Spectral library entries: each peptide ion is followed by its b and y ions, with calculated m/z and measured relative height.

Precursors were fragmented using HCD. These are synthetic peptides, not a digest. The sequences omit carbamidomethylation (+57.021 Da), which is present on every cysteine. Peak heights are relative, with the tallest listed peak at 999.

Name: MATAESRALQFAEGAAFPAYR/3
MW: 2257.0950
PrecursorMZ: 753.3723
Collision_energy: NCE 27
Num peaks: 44
175.119 56 y1
203.085 159 b2
253.640 34 y4²⁺
304.133 79 b3
327.174 47 y5²⁺
338.182 17 y2
375.170 25 b4
409.219 32 y3
409.695 24 b8²⁺
466.237 26 b9²⁺
491.243 17 y9²⁺
504.212 19 b5
506.272 669 y4
530.266 368 b10²⁺
600.296 21 y11²⁺
603.800 304 b11²⁺
639.319 188 b12²⁺
653.341 615 y5
664.325 24 y12²⁺
703.840 107 b13²⁺
724.378 690 y6
732.351 212 b14²⁺
747.345 88 b7
767.870 99 b15²⁺
795.415 269 y7
803.388 36 b16²⁺
818.383 66 b8
834.436 39 y15²⁺
852.436 999 y8
877.952 109 y16²⁺
931.467 236 b9
942.474 181 y17²⁺
977.992 185 y18²⁺
981.479 595 y9
1028.516 354 y19²⁺
1052.516 230 y10
1059.525 389 b10
1064.035 130 y20²⁺
1199.584 126 y11
1206.594 125 b11
1277.631 122 b12
1327.643 16 y12
1406.673 31 b13
1605.769 19 b16

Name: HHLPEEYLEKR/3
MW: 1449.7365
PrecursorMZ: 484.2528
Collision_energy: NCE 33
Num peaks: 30
138.066 29 b2²⁺
152.111 26 y2²⁺
175.119 464 y1
194.608 18 b3²⁺
216.632 16 y3²⁺
243.135 144 b4²⁺
273.174 208 y4²⁺
275.125 929 b2
303.214 687 y2
307.656 269 b5²⁺
354.706 369 y5²⁺
372.177 309 b6²⁺
388.209 989 b3
419.227 67 y6²⁺
432.257 901 y3
453.709 63 b7²⁺
483.748 29 y7²⁺
532.275 606 y8²⁺
545.341 999 y4
588.817 207 y9²⁺
614.305 276 b5
657.346 81 y10²⁺
708.404 631 y5
743.347 436 b6
837.446 332 y6
906.410 145 b7
966.489 168 y7
1019.495 12 b8
1063.542 323 y8
1176.626 9 y9

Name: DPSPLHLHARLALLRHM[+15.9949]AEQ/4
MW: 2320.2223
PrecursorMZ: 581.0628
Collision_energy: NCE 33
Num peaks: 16
147.076 999 y1
213.087 454 b2
300.119 321 b3
558.979 48 y14³⁺
599.324 153 y10²⁺
604.665 426 y15³⁺
642.360 109 y16³⁺
659.032 59 b17³⁺
674.711 594 y17³⁺
677.375 87 y11²⁺
682.711 273 b18³⁺
703.721 282 y18³⁺
725.725 146 b19³⁺
781.423 157 y13²⁺
837.965 135 y14²⁺
963.036 61 y16²⁺